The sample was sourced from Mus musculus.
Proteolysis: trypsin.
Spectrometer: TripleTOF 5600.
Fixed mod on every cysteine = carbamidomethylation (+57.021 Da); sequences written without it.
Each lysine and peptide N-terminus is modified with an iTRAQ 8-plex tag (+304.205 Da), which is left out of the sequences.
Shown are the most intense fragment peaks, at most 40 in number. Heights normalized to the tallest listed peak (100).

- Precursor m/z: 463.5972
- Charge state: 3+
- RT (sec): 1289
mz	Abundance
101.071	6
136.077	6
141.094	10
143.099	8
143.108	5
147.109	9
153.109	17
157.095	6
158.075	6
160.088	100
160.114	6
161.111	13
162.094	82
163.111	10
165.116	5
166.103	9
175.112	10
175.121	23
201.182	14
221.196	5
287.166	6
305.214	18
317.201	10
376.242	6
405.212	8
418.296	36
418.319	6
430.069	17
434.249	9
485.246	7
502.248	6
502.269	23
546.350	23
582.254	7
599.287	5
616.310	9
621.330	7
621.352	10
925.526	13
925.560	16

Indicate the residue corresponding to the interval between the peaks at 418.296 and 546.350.
The gap is 128.054, which matches glutamine (Q), residue mass 128.059.

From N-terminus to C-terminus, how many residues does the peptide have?
It contains 9 residues.

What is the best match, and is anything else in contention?
1. IQLNNPTER [very strong]

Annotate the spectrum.
imm. Q at 101.07 | y1 at 175.12 | tag ion at 305.21 | y3 at 405.21 | b1 at 418.30 | y4-17 at 485.25 | y4 at 502.27 | b2 at 546.35 | y5-17 at 599.29 | y5 at 616.31

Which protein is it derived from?
Uncharacterized protein KIAA2013 (Kiaa2013, Q91X21), residues 206 to 214.